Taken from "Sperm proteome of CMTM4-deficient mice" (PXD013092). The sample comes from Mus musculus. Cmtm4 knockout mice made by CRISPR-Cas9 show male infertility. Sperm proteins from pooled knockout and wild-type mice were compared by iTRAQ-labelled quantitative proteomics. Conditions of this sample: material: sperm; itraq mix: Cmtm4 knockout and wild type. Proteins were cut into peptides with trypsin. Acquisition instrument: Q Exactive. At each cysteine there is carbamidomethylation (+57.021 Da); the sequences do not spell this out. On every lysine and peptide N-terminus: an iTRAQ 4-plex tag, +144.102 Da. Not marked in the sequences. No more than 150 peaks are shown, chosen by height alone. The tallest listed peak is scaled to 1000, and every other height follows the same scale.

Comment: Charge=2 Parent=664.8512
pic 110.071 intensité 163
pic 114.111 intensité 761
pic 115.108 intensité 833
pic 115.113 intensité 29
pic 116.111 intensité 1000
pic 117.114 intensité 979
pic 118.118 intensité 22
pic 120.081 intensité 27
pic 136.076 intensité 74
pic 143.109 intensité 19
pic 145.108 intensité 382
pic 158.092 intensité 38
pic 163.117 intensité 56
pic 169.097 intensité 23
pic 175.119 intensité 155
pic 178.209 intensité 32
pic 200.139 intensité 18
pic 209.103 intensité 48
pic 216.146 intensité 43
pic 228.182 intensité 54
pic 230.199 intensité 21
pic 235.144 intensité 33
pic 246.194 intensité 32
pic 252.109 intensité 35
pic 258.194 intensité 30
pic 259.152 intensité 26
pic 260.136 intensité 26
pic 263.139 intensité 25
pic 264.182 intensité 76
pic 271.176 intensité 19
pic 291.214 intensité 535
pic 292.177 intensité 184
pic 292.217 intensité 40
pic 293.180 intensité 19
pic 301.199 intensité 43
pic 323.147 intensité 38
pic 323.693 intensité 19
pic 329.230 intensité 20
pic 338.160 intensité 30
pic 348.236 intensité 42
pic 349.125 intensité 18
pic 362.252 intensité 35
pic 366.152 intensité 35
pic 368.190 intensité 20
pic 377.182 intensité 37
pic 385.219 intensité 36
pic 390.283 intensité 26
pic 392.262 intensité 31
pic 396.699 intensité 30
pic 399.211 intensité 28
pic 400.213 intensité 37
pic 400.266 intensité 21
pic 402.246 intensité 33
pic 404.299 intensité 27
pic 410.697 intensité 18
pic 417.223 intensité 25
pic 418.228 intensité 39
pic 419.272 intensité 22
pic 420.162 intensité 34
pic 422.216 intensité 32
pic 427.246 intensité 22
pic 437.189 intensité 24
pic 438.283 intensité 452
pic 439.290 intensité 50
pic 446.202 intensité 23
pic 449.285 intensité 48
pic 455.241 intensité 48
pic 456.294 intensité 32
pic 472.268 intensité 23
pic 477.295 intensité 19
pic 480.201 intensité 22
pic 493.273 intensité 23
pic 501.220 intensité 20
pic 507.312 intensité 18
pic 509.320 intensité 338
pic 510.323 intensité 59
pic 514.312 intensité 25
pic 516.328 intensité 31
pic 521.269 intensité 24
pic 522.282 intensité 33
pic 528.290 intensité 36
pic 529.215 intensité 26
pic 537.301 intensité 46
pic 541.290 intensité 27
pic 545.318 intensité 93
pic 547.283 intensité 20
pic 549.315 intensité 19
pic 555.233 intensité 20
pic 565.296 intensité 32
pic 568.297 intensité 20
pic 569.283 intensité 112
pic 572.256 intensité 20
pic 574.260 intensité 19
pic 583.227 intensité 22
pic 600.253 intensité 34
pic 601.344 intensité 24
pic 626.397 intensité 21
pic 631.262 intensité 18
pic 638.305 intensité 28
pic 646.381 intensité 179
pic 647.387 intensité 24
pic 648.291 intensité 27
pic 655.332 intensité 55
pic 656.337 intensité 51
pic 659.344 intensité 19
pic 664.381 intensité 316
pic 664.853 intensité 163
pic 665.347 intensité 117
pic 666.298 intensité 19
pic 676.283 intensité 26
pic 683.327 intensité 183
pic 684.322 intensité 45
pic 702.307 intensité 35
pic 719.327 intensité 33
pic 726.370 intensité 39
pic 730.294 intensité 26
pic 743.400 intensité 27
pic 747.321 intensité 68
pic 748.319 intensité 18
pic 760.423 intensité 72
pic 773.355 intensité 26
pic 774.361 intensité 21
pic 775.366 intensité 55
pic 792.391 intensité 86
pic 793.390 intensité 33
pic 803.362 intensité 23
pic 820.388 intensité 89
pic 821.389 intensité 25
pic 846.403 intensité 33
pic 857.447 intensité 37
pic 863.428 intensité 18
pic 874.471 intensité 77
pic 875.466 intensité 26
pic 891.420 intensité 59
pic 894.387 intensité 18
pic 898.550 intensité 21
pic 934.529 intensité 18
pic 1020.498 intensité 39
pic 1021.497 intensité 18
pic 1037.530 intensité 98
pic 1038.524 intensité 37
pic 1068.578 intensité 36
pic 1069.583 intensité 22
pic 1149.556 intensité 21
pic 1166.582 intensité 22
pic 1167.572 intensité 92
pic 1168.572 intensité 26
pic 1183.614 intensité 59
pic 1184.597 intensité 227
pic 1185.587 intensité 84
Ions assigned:
116.111,reporter ion
117.114,reporter ion
115.108,reporter ion
114.111,reporter ion
291.214,y1
438.283,y2
145.108,intact tag
509.320,y3
292.177,b1
683.327,b4
646.381,y4
110.071,imm H
664.853,precursor²⁺
569.283,b3
1037.530,y7
820.388,b5
792.391,a5
874.471,y6
264.182,a1
136.076,imm Y
760.423,y5
891.420,b6
510.323,y3 isotope
655.332,a4
439.290,y2 isotope
209.103,HA internal
455.241,b2
292.217,y1 isotope
323.147,NHA internal
857.447,y6-NH3
252.109,NH internal
366.152,NNH internal
793.390,a5 isotope
115.113,reporter ion
541.290,a3
120.081,imm F
743.400,y5-NH3
529.215,YNNH internal
821.389,b5 isotope
647.387,y4 isotope
437.189,NNHA internal
803.362,b5-NH3
427.246,a2
118.118,reporter ion isotope
293.180,b1 isotope
323.693,y4²⁺
410.697,b5²⁺
863.428,a6
Shortlist: {"FYNNHAFK": "confident"}
Modifications: only the fixed ones | Calculated monoisotopic mass: 1327.6917 Da | Precursor error: -2.9 ppm | Matched intensity: 67% | Protein: Sperm surface protein Sp17 (Spa17, Q62252) | Taxon: Mus musculus | Neutral mass: 1327.688 Da